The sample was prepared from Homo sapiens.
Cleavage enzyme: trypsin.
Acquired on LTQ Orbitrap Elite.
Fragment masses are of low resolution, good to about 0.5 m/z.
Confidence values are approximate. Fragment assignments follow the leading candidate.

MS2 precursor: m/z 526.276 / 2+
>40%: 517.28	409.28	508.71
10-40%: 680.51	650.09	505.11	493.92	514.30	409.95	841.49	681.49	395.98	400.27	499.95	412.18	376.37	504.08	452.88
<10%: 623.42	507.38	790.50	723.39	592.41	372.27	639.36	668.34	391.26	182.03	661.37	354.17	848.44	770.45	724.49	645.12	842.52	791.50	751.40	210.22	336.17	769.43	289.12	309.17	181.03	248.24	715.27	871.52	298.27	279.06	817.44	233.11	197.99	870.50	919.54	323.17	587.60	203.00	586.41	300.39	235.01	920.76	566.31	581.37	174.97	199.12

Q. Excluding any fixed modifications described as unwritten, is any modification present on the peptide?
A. Yes; a heavy SILAC label on R9.

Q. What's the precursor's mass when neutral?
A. (m/z − 1.00728) × 2 = 1050.537 Da.

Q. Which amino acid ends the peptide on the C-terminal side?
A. Arginine [R].

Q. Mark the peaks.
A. 391.26 y3; 623.42 y5; 680.51 y6; 817.44 y7; 409.28 y7 2+; 452.88 y8 2+; 372.27 b3; 661.37 b6; 871.52 b8; 400.27 y7-H2O 2+; 354.17 b3-H2O; 517.28 precursor-H2O 2+; 681.49 y6 M+1

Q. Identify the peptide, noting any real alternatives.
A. FSHGTMPLR(+6.02)
Posterior probability: 0.99

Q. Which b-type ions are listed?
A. b3, b6 and b8.

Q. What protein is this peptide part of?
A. Very-long-chain enoyl-CoA reductase (TECR, Q9NZ01), residues 151 to 159.

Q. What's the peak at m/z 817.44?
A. The peak at m/z 817.44 belongs to y7, i.e. the last 7 residues (HGTMPLR), charge 1+.